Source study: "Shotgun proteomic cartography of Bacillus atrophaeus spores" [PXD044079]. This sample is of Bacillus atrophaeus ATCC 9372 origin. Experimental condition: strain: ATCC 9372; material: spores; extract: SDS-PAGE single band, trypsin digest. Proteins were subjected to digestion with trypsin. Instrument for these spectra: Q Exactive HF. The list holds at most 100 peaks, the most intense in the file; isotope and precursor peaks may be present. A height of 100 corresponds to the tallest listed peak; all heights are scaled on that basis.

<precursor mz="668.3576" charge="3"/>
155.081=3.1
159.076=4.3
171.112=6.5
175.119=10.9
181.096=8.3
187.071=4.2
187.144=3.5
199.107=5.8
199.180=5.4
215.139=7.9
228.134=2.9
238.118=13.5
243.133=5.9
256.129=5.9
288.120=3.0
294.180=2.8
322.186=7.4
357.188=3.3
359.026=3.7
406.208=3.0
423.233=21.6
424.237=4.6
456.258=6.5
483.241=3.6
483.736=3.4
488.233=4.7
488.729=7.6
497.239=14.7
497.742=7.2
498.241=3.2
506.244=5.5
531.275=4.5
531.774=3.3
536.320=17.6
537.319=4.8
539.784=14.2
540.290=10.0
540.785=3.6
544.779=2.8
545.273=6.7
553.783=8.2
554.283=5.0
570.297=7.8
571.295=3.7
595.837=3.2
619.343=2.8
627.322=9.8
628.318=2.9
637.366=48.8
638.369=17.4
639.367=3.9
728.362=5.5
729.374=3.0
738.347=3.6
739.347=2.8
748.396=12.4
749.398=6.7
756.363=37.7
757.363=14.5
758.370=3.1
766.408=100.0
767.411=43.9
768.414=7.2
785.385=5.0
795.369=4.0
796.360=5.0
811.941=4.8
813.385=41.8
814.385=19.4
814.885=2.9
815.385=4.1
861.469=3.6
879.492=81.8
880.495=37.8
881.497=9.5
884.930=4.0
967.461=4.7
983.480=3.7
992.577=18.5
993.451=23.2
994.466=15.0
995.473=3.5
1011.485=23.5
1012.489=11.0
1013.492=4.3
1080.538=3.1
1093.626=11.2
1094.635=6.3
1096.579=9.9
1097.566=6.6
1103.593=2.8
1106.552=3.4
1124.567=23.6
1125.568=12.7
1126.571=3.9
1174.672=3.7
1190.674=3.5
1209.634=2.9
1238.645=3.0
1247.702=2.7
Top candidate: ERAVNGEGPTLIETLTFR
Conf.: 99%
Molecular formula: C87H143N25O29
Precursor error: +1.3 ppm
Explained intensity: 83%
Cleavages seen: 15 of 17
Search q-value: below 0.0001
Taxon: Bacillus atrophaeus
Ions assigned: y1 = 175.119 | y2 = 322.186 | y3 = 423.233 | y4 = 536.320 | y5 = 637.366 | y6 = 766.408 | y7 = 879.492 | y8 = 992.577 | y9 = 1093.626 | y10 = 1190.674 | y10(2+) = 595.837 | y11 = 1247.702 | b3 = 357.188 | b4 = 456.258 | b5 = 570.297 | b6 = 627.322 | b7 = 756.363 | b8 = 813.385 | b10 = 1011.485 | b10(2+) = 506.244 | b11 = 1124.567 | y3-NH3 = 406.208 | y6-H2O = 748.396 | y7-H2O = 861.469 | b7-H2O = 738.347 | b8-H2O = 795.369 | b8-NH3 = 796.360 | b10-H2O(2+) = 497.239 | b11-H2O = 1106.552 | b11-H2O(2+) = 553.783 | a8 = 785.385 | a11 = 1096.579 | int(GP) = 155.081 | int(GE-CO) = 159.076 | int(AV) = 171.112 | int(PT-H2O) = 181.096 | int(GE) = 187.071 | int(TL-CO) = 187.144 | int(PT) = 199.107 | int(TL) = 215.139 | int(GPT-H2O) = 238.118 | int(IE) = 243.133 | int(GPT) = 256.129 | y3 isotope = 424.237 | b10-H2O(2+) isotope = 497.742 | b10-H2O(2+) 2nd isotope = 498.241 | y4 isotope = 537.319 | b11-H2O(2+) isotope = 554.283 | b5 isotope = 571.295 | y5 isotope = 638.369 | y5 2nd isotope = 639.367 | b7-H2O isotope = 739.347 | y6-H2O isotope = 749.398 | b7 isotope = 757.363 | b7 2nd isotope = 758.370 | y6 isotope = 767.411 | y6 2nd isotope = 768.414 | b8 isotope = 814.385 | b8 2nd isotope = 815.385 | y7 isotope = 880.495 | y7 2nd isotope = 881.497 | b10 isotope = 1012.489 | b10 2nd isotope = 1013.492 | y9 isotope = 1094.635 | b11 isotope = 1125.568 | b11 2nd isotope = 1126.571